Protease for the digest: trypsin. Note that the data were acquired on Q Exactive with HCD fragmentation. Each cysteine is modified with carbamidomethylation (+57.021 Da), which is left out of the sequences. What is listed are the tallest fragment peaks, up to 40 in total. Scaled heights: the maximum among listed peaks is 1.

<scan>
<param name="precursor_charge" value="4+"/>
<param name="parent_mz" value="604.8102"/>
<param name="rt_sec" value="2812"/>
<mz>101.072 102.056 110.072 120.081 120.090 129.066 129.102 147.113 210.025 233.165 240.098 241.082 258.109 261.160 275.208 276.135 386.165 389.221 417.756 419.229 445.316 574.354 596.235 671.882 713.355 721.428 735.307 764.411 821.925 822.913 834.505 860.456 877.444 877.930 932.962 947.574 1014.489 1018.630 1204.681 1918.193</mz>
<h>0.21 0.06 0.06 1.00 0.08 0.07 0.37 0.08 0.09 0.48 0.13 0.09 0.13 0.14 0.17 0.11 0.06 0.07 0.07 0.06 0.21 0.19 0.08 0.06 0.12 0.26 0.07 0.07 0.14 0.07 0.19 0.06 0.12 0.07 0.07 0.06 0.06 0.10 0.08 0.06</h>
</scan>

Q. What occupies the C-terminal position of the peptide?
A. That is lysine (K).

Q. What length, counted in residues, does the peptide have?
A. 21 amino acid residues.

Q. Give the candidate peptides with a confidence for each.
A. {"LFQEQQN(deam)EGHGEALLFEGIKK": 0.95}

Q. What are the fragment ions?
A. y1+ at 147.11, y2+ at 275.21, y4+ at 445.32, y5+ at 574.35, y6+ at 721.43, y7+ at 834.51, y7++ at 417.76, y8+ at 947.57, y9+ at 1018.63, y11+ at 1204.68, y14++ at 764.41, y15++ at 821.93, y18++ at 1014.49, b2+ at 261.16, b3+ at 389.22, b13++ at 735.31, y1-H2O+ at 129.10, y16-NH3++ at 877.44, a2+ at 233.17, internal QE-H2O at 240.10, internal QE at 258.11, internal FQ at 276.14, internal QEQ at 386.17, Imm-Q at 101.07, Imm-E at 102.06, Imm-H at 110.07, Imm-F at 120.08